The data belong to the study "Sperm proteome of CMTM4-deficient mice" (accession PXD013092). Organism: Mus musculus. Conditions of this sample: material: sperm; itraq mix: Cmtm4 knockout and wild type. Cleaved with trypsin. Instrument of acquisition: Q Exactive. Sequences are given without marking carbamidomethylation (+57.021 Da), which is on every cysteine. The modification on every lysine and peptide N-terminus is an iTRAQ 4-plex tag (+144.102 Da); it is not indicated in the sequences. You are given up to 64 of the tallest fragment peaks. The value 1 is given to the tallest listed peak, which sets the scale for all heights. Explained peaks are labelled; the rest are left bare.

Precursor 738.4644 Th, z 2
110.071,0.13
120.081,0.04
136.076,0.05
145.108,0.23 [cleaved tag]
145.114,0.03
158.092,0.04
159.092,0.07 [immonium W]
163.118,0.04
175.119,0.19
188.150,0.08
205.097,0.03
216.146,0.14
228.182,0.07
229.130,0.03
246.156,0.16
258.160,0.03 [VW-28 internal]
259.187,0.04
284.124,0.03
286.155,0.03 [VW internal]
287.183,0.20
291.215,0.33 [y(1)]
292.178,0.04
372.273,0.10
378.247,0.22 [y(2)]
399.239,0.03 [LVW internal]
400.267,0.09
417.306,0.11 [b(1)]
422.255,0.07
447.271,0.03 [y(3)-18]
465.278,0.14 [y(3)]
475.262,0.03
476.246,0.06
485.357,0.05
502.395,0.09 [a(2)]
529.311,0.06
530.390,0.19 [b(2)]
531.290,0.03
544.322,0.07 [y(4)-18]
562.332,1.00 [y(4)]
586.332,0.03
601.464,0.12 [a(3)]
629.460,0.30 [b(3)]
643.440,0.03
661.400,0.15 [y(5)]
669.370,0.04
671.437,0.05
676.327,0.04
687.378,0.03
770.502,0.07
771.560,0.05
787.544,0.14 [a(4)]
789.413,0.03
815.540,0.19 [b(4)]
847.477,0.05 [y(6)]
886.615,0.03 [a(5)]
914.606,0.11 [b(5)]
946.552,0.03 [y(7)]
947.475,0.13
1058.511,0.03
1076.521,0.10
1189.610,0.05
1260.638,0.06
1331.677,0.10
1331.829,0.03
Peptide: KLVWVPSSK
Certainty: probable
PTMs: only the fixed ones
Molecular formula: C62[13C]9H118N15[15N]3O15
Monoisotopic mass: 1474.9237 Da
Precursor error: -6.4 ppm
Explained intensity: 58%
Bond coverage: 8 of 8
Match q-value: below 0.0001
From protein: Myosin-9 (Myh9, Q8VDD5)
Species: Mus musculus
Residues the ladder does not order: none